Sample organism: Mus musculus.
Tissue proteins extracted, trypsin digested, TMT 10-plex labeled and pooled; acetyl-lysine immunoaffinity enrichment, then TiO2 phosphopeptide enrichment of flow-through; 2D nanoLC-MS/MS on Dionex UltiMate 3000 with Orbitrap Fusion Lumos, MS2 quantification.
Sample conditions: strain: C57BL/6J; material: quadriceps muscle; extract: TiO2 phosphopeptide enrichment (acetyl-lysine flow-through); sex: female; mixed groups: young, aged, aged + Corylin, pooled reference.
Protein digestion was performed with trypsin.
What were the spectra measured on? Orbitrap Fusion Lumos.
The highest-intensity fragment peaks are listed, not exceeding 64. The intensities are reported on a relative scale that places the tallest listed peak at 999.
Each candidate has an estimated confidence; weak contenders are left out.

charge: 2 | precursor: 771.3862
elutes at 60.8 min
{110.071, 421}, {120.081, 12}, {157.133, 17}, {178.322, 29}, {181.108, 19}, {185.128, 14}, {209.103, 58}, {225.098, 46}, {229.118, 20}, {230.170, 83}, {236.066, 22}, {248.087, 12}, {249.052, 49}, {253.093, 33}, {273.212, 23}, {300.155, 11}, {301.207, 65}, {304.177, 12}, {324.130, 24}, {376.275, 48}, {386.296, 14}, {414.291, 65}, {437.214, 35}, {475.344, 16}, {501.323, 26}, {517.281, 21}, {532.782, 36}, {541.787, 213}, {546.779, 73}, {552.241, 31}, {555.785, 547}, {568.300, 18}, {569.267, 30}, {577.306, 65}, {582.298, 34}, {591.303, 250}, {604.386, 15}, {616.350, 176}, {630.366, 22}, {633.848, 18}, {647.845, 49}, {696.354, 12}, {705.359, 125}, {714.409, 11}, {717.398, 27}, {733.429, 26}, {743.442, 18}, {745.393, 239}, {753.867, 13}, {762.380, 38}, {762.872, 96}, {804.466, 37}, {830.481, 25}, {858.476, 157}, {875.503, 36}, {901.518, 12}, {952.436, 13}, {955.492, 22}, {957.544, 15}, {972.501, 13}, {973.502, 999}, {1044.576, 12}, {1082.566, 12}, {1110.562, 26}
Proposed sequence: (tmt)-AISDELDHALND
How sure: confident
Close rivals: none in contention
Modified residues: a TMT 6/10/11-plex tag on the N-terminus
Theoretical neutral mass: 1540.7572 Da
Share of listed intensity explained: 80%
Cleavages seen: 10 of 11
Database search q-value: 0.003
Source protein: Tropomyosin alpha-3 chain (Tpm3, P21107)
Residues: 270-281
Neutral mass: 1540.758 Da
Cleavage: one end was not made by the enzyme
Peak annotations: imm(H) (110.071), internal-AL-CO (157.133), internal-HA-CO (181.108), internal-AL (185.128), internal-HA (209.103), internal-DH-CO (225.098), internal-LD (229.118), cleaved tag (230.170), y_2 (248.087), internal-DH (253.093), a_1 (273.212), b_1 (301.207), internal-DHA (324.130), a_2 (386.296), b_2 (414.291), internal-LDHA (437.214), b_3 (501.323), b_8-H2O^2+ (546.779), y_5-NH3 (552.241), b_8^2+ (555.785), y_5 (569.267), b_9-H2O^2+ (582.298), b_9^2+ (591.303), b_4 (616.350), b_10^2+ (647.845), b_11-NH3^2+ (696.354), a_5 (717.398), b_5 (745.393), precursor-H2O^2+ (762.380), precursor-NH3^2+ (762.872), a_6 (830.481), b_6 (858.476), b_7-H2O (955.492), b_7 (973.502), a_8 (1082.566), b_8 (1110.562)